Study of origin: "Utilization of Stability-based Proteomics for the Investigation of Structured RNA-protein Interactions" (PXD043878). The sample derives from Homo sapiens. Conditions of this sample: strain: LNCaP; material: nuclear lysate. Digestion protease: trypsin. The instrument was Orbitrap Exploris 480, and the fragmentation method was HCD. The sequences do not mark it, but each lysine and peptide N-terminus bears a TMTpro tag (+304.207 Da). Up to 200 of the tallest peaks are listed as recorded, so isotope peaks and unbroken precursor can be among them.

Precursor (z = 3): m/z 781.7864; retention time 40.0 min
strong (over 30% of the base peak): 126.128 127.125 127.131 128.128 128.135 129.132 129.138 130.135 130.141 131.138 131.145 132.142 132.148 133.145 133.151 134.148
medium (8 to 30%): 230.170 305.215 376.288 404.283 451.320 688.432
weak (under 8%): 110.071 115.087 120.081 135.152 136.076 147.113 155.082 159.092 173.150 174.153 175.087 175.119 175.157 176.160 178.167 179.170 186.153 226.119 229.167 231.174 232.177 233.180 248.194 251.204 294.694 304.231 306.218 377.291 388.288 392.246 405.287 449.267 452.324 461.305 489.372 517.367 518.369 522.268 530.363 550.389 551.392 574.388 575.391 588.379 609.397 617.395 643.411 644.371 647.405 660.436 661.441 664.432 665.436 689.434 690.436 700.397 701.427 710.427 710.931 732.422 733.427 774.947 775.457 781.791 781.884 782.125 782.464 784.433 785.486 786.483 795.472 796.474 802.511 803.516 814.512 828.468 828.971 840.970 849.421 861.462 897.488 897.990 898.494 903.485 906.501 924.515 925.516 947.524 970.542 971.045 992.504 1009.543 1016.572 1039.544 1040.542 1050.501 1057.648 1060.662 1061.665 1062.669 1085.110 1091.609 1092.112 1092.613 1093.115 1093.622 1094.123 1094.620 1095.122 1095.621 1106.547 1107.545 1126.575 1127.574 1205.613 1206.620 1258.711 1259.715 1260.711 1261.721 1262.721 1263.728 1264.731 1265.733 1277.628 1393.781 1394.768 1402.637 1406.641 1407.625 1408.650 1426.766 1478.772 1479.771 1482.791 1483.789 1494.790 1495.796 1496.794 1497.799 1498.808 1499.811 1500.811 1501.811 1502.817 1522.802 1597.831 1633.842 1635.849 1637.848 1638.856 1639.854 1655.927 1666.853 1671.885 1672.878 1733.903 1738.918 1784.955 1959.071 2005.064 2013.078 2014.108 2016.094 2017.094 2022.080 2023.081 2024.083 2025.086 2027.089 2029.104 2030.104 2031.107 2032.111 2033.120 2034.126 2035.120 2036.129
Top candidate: VLGNPKSDEMNVK - 0.99
Molecular formula: C84[13C]21H178N20[15N]6O30S
Error: -3.2 ppm
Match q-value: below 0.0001
Precursor neutral mass: 2342.337 Da
Residues the ladder does not order: none
Fragment annotation:
  126.128 tag reporter
  127.125 tag reporter
  127.131 tag reporter
  128.128 tag reporter
  128.135 tag reporter
  129.132 tag reporter
  129.138 tag reporter
  130.135 tag reporter
  130.141 tag reporter
  131.138 tag reporter
  131.145 tag reporter
  132.142 tag reporter
  132.148 tag reporter
  133.145 tag reporter
  133.151 tag reporter
  134.148 tag reporter
  135.152 tag reporter
  305.215 cleaved tag
  306.218 cleaved tag 13C
  376.288 a1
  377.291 a1 13C
  404.283 b1
  405.287 b1 13C
  451.320 y1
  452.324 y1 13C
  489.372 a2
  517.367 b2
  518.369 b2 13C
  530.363 internal PK
  550.389 y2
  551.392 y2 13C
  574.388 b3
  575.391 b3 13C
  609.397 b6(2+)
  617.395 internal PKS
  647.405 y3-17
  660.436 a4
  661.441 a4 13C
  664.432 y3
  665.436 y3 13C
  688.432 b4
  689.434 b4 13C
  690.436 b4 13C2
  701.427 b8-18(2+)
  710.427 b8(2+)
  710.931 b8(2+) 13C
  732.422 internal PKSD
  733.427 internal PKSD 13C
  774.947 b9(2+)
  781.791 p(3+)
  782.125 p(3+) 13C
  782.464 p(3+) 13C2
  785.486 b5
  795.472 y4
  796.474 y4 13C
  828.468 y9(2+)
  828.971 y9(2+) 13C
  861.462 internal PKSDE
  897.488 b11(2+)
  897.990 b11(2+) 13C
  898.494 b11(2+) 13C2
  906.501 y5-18
  924.515 y5
  925.516 y5 13C
  970.542 y12(2+)
  971.045 y12(2+) 13C
  992.504 internal PKSDEM
  1039.544 y6
  1040.542 y6 13C
  1126.575 y7
  1127.574 y7 13C
  1655.927 y9